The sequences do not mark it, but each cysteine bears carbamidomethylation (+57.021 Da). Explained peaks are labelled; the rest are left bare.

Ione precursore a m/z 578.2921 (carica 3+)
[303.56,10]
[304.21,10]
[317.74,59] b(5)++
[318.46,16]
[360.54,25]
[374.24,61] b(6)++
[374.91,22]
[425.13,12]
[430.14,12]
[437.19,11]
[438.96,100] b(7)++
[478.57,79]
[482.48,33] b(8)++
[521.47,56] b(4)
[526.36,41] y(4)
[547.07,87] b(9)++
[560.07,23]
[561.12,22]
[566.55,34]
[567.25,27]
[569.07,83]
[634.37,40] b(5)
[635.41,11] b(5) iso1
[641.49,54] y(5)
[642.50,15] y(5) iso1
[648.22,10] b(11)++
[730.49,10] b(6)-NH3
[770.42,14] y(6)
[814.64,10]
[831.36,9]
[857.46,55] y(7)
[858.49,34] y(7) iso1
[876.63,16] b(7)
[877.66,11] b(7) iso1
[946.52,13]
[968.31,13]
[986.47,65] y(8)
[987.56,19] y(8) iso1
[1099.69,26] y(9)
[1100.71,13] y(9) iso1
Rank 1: LRNHLLESEDSYTR
Confidence: 0.99
Mods: none
Elemental formula: C73H117N23O26
Explained intensity: 66%
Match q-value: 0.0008
Protein match: Thyroid receptor-interacting protein 11 (TRIP11, Q15643)
Taxon: Homo sapiens
Measured neutral mass: 1731.854 Da
Order taken from the database: L1-H4, Y12-R14

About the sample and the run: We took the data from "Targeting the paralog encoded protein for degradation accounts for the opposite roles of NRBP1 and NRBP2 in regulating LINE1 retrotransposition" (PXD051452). Species: Homo sapiens. Conditions of this sample: strain: MCF-7; material: cells; extract: immunoprecipitate, in-gel trypsin digest. The proteins were cleaved with trypsin. Fragment tolerance: 0.5 m/z.